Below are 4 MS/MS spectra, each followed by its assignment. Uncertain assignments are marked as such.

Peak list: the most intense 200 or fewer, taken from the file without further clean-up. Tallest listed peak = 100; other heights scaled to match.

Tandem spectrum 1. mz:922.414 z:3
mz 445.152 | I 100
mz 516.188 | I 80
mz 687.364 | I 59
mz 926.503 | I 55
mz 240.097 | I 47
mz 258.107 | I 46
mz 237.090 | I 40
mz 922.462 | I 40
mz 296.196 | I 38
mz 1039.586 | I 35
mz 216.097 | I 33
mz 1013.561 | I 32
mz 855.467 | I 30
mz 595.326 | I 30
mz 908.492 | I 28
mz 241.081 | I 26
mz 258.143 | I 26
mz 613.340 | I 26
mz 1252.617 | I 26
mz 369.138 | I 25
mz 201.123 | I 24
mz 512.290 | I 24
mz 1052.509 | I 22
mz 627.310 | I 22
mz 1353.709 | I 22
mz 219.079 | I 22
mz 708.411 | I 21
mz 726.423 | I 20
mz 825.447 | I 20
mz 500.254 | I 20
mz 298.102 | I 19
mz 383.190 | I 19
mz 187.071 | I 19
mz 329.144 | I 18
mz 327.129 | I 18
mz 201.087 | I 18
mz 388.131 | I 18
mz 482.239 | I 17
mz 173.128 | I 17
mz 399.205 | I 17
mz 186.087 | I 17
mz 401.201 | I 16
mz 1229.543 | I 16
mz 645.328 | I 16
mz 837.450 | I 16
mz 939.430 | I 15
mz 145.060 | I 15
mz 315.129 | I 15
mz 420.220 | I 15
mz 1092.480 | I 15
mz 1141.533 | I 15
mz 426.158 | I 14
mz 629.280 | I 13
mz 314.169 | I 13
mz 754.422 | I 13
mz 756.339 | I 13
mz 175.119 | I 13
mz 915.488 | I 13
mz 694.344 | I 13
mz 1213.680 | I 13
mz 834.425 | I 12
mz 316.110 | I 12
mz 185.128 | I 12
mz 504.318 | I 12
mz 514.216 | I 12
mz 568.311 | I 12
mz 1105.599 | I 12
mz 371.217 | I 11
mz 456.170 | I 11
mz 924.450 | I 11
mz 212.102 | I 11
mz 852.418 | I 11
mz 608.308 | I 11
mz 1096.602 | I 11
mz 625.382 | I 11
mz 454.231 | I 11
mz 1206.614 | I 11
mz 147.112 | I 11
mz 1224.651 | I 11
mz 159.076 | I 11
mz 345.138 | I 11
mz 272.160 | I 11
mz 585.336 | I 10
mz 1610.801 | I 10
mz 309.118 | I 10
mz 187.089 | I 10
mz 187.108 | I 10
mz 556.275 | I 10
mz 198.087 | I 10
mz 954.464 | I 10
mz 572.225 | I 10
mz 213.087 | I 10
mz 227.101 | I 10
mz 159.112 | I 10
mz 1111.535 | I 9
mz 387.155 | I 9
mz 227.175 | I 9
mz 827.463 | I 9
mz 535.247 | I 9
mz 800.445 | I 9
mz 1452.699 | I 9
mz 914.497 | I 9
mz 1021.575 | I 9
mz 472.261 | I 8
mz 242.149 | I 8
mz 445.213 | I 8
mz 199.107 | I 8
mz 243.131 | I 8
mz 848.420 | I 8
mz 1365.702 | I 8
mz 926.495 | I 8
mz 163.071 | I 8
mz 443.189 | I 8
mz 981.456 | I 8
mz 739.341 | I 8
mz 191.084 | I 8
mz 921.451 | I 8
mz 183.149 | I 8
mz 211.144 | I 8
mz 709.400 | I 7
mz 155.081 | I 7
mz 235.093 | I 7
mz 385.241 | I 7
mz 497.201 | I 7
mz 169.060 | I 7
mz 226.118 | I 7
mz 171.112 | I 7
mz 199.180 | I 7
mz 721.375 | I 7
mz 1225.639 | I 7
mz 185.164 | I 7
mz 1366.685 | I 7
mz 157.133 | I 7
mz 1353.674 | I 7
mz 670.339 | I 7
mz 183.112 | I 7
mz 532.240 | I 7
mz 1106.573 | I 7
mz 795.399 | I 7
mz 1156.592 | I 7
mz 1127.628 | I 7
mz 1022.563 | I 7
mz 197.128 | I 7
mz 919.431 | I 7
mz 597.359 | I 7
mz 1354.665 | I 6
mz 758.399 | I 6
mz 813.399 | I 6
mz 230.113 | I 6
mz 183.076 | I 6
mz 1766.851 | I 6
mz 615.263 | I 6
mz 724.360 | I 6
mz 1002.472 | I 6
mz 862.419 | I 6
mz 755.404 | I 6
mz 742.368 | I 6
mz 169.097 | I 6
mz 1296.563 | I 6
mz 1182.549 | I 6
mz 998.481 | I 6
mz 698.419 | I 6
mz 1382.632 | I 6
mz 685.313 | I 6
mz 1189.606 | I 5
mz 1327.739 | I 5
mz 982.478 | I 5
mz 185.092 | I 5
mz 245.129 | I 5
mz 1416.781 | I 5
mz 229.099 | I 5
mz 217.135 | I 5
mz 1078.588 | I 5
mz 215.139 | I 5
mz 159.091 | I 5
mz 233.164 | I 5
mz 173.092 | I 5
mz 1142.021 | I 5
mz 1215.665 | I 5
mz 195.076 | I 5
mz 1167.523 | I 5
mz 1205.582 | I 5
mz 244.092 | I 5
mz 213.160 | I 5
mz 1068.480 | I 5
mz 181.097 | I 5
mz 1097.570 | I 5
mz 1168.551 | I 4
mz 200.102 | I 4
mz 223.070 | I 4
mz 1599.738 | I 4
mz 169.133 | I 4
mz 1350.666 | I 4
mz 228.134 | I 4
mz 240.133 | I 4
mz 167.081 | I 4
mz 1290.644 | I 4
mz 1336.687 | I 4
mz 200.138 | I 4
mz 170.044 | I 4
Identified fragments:
237.090 → y2 +MS
201.123 → b2 +IS
385.241 → b4 +LA
645.328 → b6 +EM
758.399 → b7 +L
1002.472 → b9 +ED
1252.617 → b11 +LH
1365.702 → b12 +I
848.420 → b15(2+) +SQD
1766.851 → b16 +A
219.079 → y2-18
183.112 → b2-18
296.196 → b3-18
627.310 → b6-18
1097.570 → b10-18
954.464 → b18-17(2+)
1111.535 → b21-18(2+)
173.128 → a2
Candidate: ISLAEMLEDLHISQDATGEEGASMMS (toss-up)

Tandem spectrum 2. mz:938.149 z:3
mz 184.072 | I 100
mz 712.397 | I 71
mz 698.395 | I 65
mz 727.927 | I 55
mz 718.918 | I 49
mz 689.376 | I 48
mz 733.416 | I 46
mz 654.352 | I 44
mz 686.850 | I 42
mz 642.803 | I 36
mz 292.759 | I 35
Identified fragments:
718.918 → y12(2+)
698.395 → b6
Candidate: VQPYIPELM[Oxidation]EC[Carbamidomethyl]MLQPLRNPSKPR (long shot) or VQPYIPELMEC[Carbamidomethyl]M[Oxidation]LQPLRNPSKPR (long shot)
These differ only in where the modification sits.

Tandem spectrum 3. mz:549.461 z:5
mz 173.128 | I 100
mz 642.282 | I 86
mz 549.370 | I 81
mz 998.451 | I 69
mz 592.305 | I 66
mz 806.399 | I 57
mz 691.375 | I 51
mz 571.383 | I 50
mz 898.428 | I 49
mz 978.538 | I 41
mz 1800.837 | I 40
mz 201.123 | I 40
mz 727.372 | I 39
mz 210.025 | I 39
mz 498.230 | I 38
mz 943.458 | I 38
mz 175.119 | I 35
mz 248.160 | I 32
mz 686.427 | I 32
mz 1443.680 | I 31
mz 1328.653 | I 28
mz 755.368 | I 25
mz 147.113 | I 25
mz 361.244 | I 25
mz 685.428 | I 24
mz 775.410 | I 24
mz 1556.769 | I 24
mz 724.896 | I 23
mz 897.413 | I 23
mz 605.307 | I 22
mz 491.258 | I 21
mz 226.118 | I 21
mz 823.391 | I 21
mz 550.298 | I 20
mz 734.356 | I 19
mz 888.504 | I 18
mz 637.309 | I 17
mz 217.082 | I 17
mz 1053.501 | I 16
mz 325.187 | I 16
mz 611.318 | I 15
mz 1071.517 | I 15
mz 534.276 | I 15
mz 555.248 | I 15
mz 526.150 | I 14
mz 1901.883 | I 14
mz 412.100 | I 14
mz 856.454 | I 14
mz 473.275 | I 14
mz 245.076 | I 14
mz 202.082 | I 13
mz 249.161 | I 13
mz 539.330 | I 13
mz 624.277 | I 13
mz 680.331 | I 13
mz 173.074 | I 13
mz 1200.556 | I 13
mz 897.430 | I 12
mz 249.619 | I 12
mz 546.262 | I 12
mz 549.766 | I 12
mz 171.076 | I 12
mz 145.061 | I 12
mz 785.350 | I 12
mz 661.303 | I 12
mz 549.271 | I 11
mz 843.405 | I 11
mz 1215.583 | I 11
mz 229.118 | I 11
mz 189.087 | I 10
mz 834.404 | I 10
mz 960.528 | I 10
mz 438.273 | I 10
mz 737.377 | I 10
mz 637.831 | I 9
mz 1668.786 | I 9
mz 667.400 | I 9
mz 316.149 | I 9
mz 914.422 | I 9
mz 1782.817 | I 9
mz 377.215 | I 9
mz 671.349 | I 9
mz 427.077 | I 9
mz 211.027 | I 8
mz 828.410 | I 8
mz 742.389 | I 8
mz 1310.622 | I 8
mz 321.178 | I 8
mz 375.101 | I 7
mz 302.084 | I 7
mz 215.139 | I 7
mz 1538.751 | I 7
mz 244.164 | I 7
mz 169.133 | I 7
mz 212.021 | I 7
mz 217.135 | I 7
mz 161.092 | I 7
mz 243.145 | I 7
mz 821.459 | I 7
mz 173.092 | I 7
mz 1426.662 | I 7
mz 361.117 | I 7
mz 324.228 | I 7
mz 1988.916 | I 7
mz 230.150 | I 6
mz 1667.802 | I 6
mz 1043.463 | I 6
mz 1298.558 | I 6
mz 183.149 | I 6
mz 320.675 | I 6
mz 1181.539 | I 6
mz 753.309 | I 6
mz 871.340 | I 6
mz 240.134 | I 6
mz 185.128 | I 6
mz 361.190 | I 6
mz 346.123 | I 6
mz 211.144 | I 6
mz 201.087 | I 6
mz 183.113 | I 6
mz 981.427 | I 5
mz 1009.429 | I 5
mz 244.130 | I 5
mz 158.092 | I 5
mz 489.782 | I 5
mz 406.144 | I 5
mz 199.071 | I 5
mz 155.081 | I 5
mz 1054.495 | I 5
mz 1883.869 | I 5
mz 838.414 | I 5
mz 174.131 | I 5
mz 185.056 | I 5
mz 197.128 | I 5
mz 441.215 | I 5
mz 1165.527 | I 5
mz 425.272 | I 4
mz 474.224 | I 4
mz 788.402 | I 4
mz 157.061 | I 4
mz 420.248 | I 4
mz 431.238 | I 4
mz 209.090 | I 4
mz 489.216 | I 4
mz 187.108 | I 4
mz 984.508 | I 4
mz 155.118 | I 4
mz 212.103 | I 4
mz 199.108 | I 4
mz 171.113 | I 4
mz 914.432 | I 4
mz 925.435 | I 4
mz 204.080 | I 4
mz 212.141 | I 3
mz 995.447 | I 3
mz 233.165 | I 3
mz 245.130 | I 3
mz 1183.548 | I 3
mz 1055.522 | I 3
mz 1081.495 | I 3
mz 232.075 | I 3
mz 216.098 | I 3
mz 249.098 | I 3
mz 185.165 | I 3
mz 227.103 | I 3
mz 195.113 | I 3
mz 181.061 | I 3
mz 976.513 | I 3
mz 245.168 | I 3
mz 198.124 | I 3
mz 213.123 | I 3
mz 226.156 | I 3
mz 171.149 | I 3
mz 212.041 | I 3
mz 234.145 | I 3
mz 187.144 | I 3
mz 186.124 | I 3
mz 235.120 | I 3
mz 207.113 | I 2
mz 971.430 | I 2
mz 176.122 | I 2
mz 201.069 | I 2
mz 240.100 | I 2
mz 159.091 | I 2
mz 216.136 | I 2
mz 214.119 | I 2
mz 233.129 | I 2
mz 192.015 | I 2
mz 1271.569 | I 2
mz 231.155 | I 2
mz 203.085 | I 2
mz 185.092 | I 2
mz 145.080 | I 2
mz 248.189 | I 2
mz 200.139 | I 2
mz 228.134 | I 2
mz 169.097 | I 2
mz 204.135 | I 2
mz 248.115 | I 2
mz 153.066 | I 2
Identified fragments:
175.119 → y1 +R
377.215 → y3 +TT
491.258 → y4 +N
592.305 → y5 +T
691.375 → y6 +V
806.399 → y7 +D
1071.517 → y9 +QH
1200.556 → y10 +E
1328.653 → y11 +K
1443.680 → y12 +D
1556.769 → y13 +L
843.405 → y14(2+) +E
1901.883 → y16 +TD
1988.916 → y17 +S
145.061 → b2 +SG
642.282 → b6
755.368 → b7 +L
1800.837 → b16
158.092 → y1-17
1053.501 → y9-18
1426.662 → y12-17
1538.751 → y13-18
1667.802 → y14-18
1668.786 → y14-17
834.404 → y14-18(2+)
1883.869 → y16-18
624.277 → b6-18
925.435 → b9-18
1782.817 → b16-18
214.119 → a3
727.372 → a7
316.149 → int. DLS
346.123 → int. TDE
498.230 → int. PRED
611.318 → int. PREDL
176.122 → y1 13C
Candidate: SGPREDLSTDELDKEQHDVTNTTR (near certain)
Modified residues: none
Calculated monoisotopic mass: 2742.2693 Da
Intensity explained: 30%
Bond coverage: 17 of 23

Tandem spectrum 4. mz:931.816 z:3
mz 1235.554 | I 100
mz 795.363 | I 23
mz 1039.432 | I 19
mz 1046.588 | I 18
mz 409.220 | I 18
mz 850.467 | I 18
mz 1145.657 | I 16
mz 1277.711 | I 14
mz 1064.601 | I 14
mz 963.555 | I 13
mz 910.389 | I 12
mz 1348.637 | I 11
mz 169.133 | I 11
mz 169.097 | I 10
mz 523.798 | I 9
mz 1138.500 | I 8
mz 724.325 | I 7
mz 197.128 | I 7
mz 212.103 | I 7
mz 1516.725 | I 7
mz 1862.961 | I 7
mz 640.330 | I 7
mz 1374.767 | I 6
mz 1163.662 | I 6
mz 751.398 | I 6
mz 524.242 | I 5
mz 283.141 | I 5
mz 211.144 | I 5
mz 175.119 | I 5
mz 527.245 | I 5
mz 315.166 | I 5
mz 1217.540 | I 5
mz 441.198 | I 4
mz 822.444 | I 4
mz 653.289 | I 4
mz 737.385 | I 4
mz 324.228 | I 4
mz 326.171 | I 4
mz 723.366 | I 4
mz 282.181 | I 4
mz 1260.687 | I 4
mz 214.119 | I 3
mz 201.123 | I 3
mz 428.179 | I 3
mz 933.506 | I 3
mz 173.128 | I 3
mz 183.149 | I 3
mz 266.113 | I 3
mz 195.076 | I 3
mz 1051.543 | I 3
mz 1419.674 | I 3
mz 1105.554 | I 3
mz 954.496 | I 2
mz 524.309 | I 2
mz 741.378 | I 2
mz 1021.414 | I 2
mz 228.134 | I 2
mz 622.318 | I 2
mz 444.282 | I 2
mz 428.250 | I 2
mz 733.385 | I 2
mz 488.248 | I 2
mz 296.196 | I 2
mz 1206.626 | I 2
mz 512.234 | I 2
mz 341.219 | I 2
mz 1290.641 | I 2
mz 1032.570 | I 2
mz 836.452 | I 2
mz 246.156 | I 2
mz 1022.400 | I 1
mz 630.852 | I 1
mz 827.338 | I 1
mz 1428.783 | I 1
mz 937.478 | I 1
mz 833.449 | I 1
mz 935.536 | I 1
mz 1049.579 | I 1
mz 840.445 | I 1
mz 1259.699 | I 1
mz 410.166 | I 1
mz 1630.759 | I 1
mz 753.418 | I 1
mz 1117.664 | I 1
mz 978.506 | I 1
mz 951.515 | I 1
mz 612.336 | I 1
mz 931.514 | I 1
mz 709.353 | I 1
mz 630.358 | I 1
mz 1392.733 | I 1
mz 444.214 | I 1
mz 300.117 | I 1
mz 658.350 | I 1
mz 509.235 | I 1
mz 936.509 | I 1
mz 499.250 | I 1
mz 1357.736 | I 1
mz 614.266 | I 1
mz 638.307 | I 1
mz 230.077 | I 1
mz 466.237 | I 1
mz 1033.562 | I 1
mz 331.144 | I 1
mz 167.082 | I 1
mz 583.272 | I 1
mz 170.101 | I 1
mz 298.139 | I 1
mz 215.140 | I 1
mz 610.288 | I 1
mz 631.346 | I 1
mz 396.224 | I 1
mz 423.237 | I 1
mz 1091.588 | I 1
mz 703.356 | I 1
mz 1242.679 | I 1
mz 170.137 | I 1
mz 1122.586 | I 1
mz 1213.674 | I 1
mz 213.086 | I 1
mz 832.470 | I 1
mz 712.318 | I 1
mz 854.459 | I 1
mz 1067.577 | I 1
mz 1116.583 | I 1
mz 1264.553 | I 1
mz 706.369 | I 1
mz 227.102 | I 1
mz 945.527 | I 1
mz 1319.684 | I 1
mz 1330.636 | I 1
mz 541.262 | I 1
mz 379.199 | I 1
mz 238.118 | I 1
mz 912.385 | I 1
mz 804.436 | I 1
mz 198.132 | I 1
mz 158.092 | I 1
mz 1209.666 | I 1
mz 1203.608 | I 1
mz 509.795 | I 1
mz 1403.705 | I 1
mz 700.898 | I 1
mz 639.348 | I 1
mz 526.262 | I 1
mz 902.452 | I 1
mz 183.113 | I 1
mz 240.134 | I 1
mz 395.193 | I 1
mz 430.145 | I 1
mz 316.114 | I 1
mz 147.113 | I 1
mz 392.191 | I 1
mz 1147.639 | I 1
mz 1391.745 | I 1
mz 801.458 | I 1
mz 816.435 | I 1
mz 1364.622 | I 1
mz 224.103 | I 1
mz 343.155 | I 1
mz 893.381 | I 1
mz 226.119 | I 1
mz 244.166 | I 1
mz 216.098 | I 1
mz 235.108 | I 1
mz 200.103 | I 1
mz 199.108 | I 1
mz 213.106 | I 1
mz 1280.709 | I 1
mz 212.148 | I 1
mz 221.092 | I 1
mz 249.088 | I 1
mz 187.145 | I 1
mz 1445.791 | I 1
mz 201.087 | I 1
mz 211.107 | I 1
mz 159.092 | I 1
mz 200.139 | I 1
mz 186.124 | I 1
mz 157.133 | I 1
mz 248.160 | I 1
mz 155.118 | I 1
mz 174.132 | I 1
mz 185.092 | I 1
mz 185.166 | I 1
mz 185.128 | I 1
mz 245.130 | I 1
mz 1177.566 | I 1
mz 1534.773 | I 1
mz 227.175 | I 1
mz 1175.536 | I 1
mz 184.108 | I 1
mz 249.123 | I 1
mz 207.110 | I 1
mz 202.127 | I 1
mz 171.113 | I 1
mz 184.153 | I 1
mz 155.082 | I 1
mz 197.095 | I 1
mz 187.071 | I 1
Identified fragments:
175.119 → y1 +R
246.156 → y2 +A
409.220 → y3 +Y
524.242 → y4 +D
653.289 → y5 +E
724.325 → y6 +A
795.363 → y7 +A
910.389 → y8 +D
1039.432 → y9 +E
1138.500 → y10 +V
1235.554 → y11 +P
1348.637 → y12 +L
1419.674 → y13 +A
1516.725 → y14 +P
1630.759 → y15 +N
211.144 → b2 +LP
324.228 → b3 +I
751.398 → b7
850.467 → b8 +V
963.555 → b9 +L
1064.601 → b10 +T
1163.662 → b11 +V
1277.711 → b12 +N
1374.767 → b13 +P
1445.791 → b14 +A
158.092 → y1-17
392.191 → y3-17
1021.414 → y9-18
1022.400 → y9-17
1217.540 → y11-18
1330.636 → y12-18
733.385 → b7-18
1046.588 → b10-18
1145.657 → b11-18
1259.699 → b12-18
1260.687 → b12-17
1357.736 → b13-17
1428.783 → b14-17
183.149 → a2
157.133 → int. AL-28
169.097 → int. PA
169.133 → int. PV-28
173.128 → int. TV-28
183.113 → int. TV-18
184.108 → int. NP-28
185.092 → int. PD-28
185.128 → int. AL
186.124 → int. VN-28
187.071 → int. DA
187.145 → int. LT-28
197.128 → int. PV
200.139 → int. QV-28
201.087 → int. AE
201.123 → int. TV
212.103 → int. NP
213.086 → int. PD
214.119 → int. VN
215.140 → int. LT
216.098 → int. SQ
228.134 → int. QV
235.108 → int. YA
282.181 → int. PAL
283.141 → int. NPA
300.117 → int. PDS
315.166 → int. SQV
316.114 → int. EDA
326.171 → int. IPD
341.219 → int. QVL
396.224 → int. NPAL
428.179 → int. PDSQ
428.250 → int. SQVL
441.198 → int. PVED
512.234 → int. PVEDA
527.245 → int. PDSQV
583.272 → int. PVEDAA
640.330 → int. PDSQVL
170.101 → int. PA 13C
170.137 → int. PV-28 13C
174.132 → int. TV-28 13C
184.153 → a2 13C
198.132 → int. PV 13C
202.127 → int. TV 13C
212.148 → b2 13C
213.106 → int. NP 13C
Candidate: LPIPDSQVLTVNPALPVEDAAEDYAR (near certain)
Modified residues: none
Calculated monoisotopic mass: 2792.4232 Da
Intensity explained: 77%
Bond coverage: 21 of 25

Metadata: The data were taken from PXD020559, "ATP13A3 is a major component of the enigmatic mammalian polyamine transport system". Species: Cricetulus griseus. The study asks why mutant Chinese hamster ovary cells (CHO-MG) take up less polyamine and resist the polyamine synthesis inhibitor MGBG. Label-free membrane proteomics compared four biological replicates each of wild-type CHO and CHO-MG cells, alongside genome sequencing and knockdown or complementation of ATP13A3. Protein digestion was performed with trypsin. Which instrument? Q Exactive HF. Where isotope peaks gave a fragment's charge, it was converted to its singly charged m/z.